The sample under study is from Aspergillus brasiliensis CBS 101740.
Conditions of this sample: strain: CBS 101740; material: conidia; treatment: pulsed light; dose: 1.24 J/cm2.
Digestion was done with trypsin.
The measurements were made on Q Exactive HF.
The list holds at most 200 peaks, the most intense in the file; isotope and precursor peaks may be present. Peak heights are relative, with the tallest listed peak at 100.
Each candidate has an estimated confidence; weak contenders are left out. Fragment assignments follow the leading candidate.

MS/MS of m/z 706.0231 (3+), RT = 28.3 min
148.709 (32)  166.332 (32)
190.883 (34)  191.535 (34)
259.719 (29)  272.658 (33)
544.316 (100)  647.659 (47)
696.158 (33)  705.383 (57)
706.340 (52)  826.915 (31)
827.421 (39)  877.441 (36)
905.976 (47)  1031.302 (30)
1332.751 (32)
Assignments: 544.316 -> y5; 272.658 -> y5^2; 827.421 -> y8; 826.915 -> y16^2; 877.441 -> y17^2
Leading candidate: SAFGTNGNVGLRDPADPSKGR
Reliability: 90%
Calculated mass: 2115.0457 Da
Share of listed intensity explained: 34%
Bond coverage: 4 of 20
Source protein: arginine--tRNA ligase (ASPBRDRAFT_26772, A0A1L9UXA7)
Position in protein: 134-154
Taxon: Aspergillus brasiliensis
Order not fixed by the main ion series: S1-G4, N6-D13, P14-D16, P17-R21